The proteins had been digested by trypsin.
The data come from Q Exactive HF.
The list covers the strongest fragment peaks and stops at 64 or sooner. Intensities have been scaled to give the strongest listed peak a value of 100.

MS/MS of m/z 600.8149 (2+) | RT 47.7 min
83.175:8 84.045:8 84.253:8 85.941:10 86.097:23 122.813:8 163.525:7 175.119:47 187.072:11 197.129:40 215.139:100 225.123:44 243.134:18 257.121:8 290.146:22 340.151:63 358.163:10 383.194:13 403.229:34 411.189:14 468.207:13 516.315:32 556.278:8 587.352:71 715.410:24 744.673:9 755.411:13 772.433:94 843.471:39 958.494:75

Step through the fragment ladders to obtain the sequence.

The uncharged mass of the precursor at m/z 600.8149 (2+) is 1199.615 Da.

y series read C-terminus first; origin at water plus a proton (19.018):
y1 175.119: +156.101 = R
y2 290.146: +115.027 = D
y3 403.229: +113.083 = L/I
y4 516.315: +113.086 = L/I
y5 587.352: +71.037 = A
y6 715.410: +128.058 = Q
y7 772.433: +57.023 = G
y8 843.471: +71.038 = A
y9 958.494: +115.023 = D
From the last y ion to the whole peptide (MH+): 242.13 = tentatively E + L/I, or K + N, order unknown

From the N-terminus, the b series, with one proton (1.007) as its origin:
b2 243.134: +242.127 = tentatively E + L/I, or K + N, order unknown
b3 358.163: +115.029 = D

Reading, N- to C-terminus: [242.127 Da]DAGQALLDR (unresolved stretches are given as masses). L is written for L/I.

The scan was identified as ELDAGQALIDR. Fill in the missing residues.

242.127: EL, 242.127 by calculation
Its calculated mass is 1199.615 Da, and the precursor gives 1199.615.

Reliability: secure
Identified fragments: 84.045 imm. E-18 | 86.097 imm. L/I | 175.119 y1 | 187.072 int. DA | 215.139 a2 | 225.123 b2-18 | 243.134 b2 | 290.146 y2 | 340.151 b3-18 | 358.163 b3 | 403.229 y3 | 411.189 b4-18 | 468.207 b5-18 | 516.315 y4 | 587.352 y5 | 715.410 y6 | 755.411 y7-17 | 772.433 y7 | 843.471 y8 | 958.494 y9